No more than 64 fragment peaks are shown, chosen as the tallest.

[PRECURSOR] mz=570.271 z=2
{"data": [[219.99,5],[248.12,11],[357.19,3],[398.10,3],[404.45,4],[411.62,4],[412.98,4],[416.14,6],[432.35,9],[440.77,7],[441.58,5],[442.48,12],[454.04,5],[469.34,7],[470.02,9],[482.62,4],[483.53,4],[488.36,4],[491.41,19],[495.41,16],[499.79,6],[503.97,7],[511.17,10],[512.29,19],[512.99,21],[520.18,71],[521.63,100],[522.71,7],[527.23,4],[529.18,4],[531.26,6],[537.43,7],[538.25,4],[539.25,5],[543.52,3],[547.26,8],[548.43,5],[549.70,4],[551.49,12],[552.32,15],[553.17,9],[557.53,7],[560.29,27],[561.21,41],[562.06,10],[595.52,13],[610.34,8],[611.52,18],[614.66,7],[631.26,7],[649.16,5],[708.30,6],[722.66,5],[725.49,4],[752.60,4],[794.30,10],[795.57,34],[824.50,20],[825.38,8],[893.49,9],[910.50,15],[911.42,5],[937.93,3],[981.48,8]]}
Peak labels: 521.63 = p-H3PO4^2 | 561.21 = p-H2O^2 | 795.57 = y_7 | 491.41 = y_9^2 | 910.50 = y_8 | 595.52 = y_5 | 442.48 = y_9-H3PO4^2 | 432.35 = b_5 | 893.49 = y_8-NH3 | 610.34 = y_6-H3PO4 | 981.48 = y_9 | 911.42 = y_8 isotope | 527.23 = b_6-H2O
Peptide: ASAN[Deamidated]SLS[Phospho]APIK
Chance of being right: 99%
Other possibilities: -
Modifications: deamidation on N4 and phosphorylation on S7
Calculated mass: 1138.5271 Da
Backbone bonds with an ion: 5 of 10
Neutral mass: 1138.527 Da
Order not fixed by the main ion series: A1-S2, S7-K11

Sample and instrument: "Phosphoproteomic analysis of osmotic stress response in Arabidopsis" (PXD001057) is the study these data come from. This sample is of Arabidopsis thaliana origin. Analysis was carried out on LTQ Orbitrap. Fragments were measured at unit resolution, so match them within 0.5 m/z.